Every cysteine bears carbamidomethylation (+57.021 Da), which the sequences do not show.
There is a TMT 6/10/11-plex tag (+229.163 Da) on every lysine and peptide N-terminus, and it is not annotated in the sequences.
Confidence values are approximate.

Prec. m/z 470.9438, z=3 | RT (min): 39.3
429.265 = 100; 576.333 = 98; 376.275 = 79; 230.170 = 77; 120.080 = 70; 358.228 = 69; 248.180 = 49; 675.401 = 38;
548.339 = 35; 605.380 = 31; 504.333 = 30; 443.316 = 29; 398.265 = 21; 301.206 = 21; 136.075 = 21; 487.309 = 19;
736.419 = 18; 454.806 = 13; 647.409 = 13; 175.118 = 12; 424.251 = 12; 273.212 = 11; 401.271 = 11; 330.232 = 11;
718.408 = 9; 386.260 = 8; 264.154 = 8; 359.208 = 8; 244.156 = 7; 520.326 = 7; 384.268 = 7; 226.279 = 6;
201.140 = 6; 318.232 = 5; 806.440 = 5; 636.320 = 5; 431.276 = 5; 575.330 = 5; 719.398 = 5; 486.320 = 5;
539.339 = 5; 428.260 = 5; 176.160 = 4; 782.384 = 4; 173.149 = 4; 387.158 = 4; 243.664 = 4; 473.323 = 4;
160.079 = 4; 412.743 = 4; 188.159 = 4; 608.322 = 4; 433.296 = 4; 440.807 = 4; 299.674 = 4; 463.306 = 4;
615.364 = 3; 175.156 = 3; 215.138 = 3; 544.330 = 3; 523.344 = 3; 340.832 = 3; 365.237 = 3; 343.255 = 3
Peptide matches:
1) AQFVMTQK (confidence 0.99)
Error: -0.8 ppm
Share of listed intensity explained: 63%
Protein's organism: Homo sapiens
Order not fixed by the main ion series: none
Peak labels:
- F immonium, 120.08
- intact tag, 230.17
- y2-NH3(2+), 244.16
- a1, 273.21
- b1, 301.21
- y1, 376.28
- a2, 401.27
- b2, 429.27
- y2-H2O, 486.32
- y2-NH3, 487.31
- y2, 504.33
- a3, 548.34
- b3, 576.33
- y3, 605.38
- a4, 647.41
- b4, 675.40
- y4-H2O, 718.41
- y4-NH3, 719.40
- y4, 736.42
- b5, 806.44

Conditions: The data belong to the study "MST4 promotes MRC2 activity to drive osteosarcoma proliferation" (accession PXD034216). The sample comes from Homo sapiens. Recorded for this sample: strain: SaOS-2; material: osteosarcoma cells; tmt mix: MST4 overexpression and empty vector control, three replicates each. Peptides were produced with trypsin as the protease. The spectra come from Orbitrap Fusion, and fragmentation was by HCD.